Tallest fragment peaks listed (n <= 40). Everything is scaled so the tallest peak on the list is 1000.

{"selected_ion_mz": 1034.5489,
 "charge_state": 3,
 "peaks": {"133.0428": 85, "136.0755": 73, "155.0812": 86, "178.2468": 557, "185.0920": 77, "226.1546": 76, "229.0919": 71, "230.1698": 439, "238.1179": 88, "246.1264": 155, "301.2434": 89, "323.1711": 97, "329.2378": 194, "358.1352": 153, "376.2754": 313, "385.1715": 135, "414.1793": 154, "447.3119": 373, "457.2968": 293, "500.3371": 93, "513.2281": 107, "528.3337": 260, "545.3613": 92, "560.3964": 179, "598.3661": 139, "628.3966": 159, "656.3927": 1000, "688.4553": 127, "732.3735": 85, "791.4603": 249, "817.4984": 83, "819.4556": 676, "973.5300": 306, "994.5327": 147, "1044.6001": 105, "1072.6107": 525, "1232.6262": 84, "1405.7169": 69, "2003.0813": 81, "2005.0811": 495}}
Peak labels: C(cam) immonium 133.0428, Y immonium 136.0755, internal-PG 155.0812, internal-PS 185.0920, internal-NN 229.0919, intact tag 230.1698, a1 301.2434, b1 329.2378, internal-NNE 358.1352, y1 376.2754, internal-EPSA 385.1715, internal-PGVC[Carbamidomethyl] 414.1793, y2 447.3119, b2 457.2968, a3 500.3371, internal-PSAEQ 513.2281, b3 528.3337, y3 560.3964, a4 628.3966, b4 656.3927, y4 688.4553, a5 791.4603, y5 817.4984, b5 819.4556, b7 973.5300, b9 1232.6262
Top hit: [TMT6plex]-VQAQYPGVC[Carbamidomethyl]INNEVVEPSAEQIAK[TMT6plex]
Confidence: almost certain
Lower-ranked matches: none close
Mods: a TMT 6/10/11-plex tag on the N-terminus, carbamidomethylation on C9 and a TMT 6/10/11-plex tag on K24
Chemical formula: C130[13C]8H223N33[15N]2O43S
Calculated mass: 3100.6269 Da
Source protein: Histamine N-methyltransferase (HNMT, P50135)
Protein positions: 74-97

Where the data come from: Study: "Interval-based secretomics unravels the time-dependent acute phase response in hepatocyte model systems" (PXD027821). Sample source (organism): Homo sapiens. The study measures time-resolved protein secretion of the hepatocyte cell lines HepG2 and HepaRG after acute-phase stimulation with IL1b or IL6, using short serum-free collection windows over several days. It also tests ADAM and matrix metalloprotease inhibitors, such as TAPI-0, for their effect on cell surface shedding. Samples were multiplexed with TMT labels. Conditions of this sample: material: secretome (cell culture supernatant). Proteolysis: trypsin. Instrument for these spectra: Q Exactive.